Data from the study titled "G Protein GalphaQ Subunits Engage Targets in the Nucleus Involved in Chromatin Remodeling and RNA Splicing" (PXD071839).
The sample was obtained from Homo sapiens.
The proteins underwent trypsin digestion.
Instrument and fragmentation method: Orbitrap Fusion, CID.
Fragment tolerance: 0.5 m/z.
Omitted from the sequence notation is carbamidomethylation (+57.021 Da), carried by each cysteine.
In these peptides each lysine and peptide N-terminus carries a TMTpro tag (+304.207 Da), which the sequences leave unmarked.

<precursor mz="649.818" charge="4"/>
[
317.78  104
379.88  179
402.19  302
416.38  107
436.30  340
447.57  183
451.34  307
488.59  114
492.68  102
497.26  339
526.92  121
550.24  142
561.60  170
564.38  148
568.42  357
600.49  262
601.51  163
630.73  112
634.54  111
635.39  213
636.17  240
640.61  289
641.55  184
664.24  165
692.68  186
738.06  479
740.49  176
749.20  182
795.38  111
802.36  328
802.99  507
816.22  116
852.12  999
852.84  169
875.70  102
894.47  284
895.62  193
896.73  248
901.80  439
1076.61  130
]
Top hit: DNTCVVEFQFMLPTSHPNR
Estimated probability: 90%
Other candidates: n/a
Elemental formula: C107[13C]7H175N29[15N]2O34S2 | Monoisotopic mass: 2595.2535 Da | Matched intensity: 46% | Bond coverage: 8 of 18 | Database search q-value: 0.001 | Source protein: Acetyl-CoA carboxylase 1 (ACACA, Q13085) | Species: Homo sapiens
Annotated peaks: y9^2+ (526.92), y10^2+ +F (600.49), y11^2+ +Q (664.24), y12^2+ +F (738.06), y13^2+ +E (802.36), y14^2+ +V (852.12), y14^3+ (568.42), y15^2+ +V (901.80), b3 +DNT (635.39), b4 +C (795.38), b5 +V (894.47), b6^2+ +V (497.26), b5 iso1 (895.62)